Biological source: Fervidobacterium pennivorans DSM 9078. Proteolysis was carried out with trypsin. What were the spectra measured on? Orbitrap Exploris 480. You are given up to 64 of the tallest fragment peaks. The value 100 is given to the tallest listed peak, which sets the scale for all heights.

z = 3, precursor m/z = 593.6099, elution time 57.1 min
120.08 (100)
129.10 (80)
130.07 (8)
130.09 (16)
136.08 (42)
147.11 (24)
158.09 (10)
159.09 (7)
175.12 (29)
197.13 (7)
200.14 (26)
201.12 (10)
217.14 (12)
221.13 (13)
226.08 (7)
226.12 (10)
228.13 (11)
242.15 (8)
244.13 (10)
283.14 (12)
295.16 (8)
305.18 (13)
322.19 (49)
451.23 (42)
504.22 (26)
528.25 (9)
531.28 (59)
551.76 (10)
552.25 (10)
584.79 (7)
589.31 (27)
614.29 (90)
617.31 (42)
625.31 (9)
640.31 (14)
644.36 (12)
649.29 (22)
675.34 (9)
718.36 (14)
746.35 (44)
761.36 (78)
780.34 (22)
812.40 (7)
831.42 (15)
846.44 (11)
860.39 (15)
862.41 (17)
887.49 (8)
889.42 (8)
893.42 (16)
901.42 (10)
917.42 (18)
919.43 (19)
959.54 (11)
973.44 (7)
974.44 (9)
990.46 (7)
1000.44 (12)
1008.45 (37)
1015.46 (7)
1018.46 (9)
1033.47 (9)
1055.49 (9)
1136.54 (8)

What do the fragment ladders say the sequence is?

The precursor is at m/z 593.6099, its charge is 3+, and its neutral mass is 1777.808 Da.

In the y series, reading runs from the C-terminus and begins at water plus a proton (19.018):
y1 175.12: +156.10 = R
y2 322.19: +147.07 = F
y3 451.23: +129.04 = E
y4 614.29: +163.06 = Y
y5 761.36: +147.07 = F
y6 862.41: +101.05 = T
y7 919.43: +57.02 = G
y8 1033.47: +114.04 = N
From the last y ion to the whole peptide (MH+): 745.35 = a gap, not read here

Here is the b series, read from the N-terminus and starting from a proton (1.007):
b ion 504.22: +503.21 = a gap, not read here
b ion 617.31: +113.09 = L/I
b ion 746.35: +129.04 = E
b ion 860.39: +114.04 = N
b ion 917.42: +57.03 = G
b ion 1018.46: +101.04 = T

Sequence with mass gaps: {503.21}LENGTFYEFR. Read L as L or I.

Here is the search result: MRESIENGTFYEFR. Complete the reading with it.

The gap of 503.21 is MRES, calculated 503.216.
Its calculated mass is 1777.809 Da, and the precursor gives 1777.808.

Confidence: secure
Peak assignments:
175.12,y1
322.19,y2
451.23,y3
226.12,y3^2
614.29,y4
761.36,y5
862.41,y6
919.43,y7
1033.47,y8
504.22,b4
617.31,b5
746.35,b6
860.39,b7
917.42,b8
1018.46,b9
158.09,y1-NH3
901.42,y7-H2O
1015.46,y8-H2O
1000.44,b9-H2O
589.31,a5
718.36,a6
889.42,a8
990.46,a9
201.12,internal SI
120.08,F immonium
136.08,Y immonium